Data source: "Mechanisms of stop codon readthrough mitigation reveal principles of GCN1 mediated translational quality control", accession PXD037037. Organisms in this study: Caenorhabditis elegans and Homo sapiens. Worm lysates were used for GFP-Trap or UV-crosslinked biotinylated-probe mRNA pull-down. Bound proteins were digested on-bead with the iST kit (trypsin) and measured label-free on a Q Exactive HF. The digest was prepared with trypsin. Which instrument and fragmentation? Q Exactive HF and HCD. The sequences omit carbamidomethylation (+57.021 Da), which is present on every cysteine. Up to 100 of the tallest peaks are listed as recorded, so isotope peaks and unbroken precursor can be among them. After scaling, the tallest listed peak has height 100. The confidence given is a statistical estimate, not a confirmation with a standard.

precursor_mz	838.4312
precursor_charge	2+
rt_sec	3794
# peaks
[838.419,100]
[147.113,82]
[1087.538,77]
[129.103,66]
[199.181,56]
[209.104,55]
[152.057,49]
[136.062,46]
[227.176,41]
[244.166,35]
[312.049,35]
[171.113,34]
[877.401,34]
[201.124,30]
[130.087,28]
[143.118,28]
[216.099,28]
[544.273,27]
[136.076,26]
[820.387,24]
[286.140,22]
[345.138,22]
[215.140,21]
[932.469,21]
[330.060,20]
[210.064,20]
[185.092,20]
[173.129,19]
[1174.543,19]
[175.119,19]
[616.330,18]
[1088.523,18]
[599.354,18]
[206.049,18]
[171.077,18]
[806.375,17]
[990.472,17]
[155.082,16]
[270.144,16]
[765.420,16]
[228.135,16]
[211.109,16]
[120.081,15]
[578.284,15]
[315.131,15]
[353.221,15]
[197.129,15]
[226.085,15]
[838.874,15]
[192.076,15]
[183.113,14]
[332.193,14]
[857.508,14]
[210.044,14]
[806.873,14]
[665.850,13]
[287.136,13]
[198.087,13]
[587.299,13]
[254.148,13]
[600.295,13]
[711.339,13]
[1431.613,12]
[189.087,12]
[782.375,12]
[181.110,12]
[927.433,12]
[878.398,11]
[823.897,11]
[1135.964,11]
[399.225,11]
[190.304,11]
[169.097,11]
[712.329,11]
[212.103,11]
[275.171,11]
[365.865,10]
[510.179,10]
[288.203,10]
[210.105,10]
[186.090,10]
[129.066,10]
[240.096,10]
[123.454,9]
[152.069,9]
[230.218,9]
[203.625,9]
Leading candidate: ILTSSSPLGNQSDTQK [99%]
Modifications: none
Precursor mass error: +3.2 ppm
Share of listed intensity explained: 28%
Bond coverage: 8 of 15
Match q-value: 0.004
Protein: Kinesin motor domain-containing protein (CELE_T28C6.7, X5M5W2)
Protein positions: 1026-1041
Species: Caenorhabditis elegans
Order not shown by the fragments: T3-S6, N10-Q11, S12-T14
Explained peaks: 147.113 -> y_1, 275.171 -> y_2, 578.284 -> y_5, 820.387 -> y_7, 877.401 -> y_8, 990.472 -> y_9, 1087.538 -> y_10, 544.273 -> y_10++, 227.176 -> b_2, 129.103 -> y_1-H2O, 130.087 -> y_1-NH3, 199.181 -> a_2, 345.138 -> int(DTQ), 878.398 -> y_8 13C